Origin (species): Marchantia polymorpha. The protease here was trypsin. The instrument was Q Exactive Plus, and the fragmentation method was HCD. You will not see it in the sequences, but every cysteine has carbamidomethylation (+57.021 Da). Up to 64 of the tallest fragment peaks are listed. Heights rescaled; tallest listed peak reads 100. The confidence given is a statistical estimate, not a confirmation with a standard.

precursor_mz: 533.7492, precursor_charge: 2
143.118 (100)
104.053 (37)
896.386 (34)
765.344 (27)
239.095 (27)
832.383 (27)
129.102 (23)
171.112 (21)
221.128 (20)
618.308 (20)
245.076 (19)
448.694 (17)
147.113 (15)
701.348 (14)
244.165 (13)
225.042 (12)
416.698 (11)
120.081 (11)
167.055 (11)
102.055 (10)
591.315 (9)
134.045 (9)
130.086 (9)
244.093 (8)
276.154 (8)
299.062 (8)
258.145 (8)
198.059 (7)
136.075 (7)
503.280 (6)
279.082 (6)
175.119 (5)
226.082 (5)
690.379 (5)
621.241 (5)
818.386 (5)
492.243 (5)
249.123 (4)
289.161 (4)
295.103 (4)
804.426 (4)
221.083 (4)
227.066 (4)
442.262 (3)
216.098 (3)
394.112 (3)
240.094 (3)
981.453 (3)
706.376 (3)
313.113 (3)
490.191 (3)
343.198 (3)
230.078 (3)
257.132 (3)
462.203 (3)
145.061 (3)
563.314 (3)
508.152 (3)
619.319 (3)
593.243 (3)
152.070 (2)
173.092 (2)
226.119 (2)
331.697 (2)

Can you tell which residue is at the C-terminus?
K, that is, lysine.

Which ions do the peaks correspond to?
102.06  Imm-E
104.05  Imm-M
129.10  y1-18
130.09  y1-17
143.12  a2
147.11  y1
171.11  b2
230.08  internal DN
258.15  y2-18
276.15  y2
279.08  internal MM[+15.9949]
394.11  internal MM[+15.9949]D
416.70  y7-64^2+
448.69  y7^2+
503.28  y4
508.15  internal MM[+15.9949]DN
618.31  y5
701.35  y6-64
765.34  y6
832.38  y7-64
896.39  y7

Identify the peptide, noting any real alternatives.
GIMM[+15.9949]DNIEK - very strong, 99%

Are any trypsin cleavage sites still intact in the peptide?
The peptide contains none.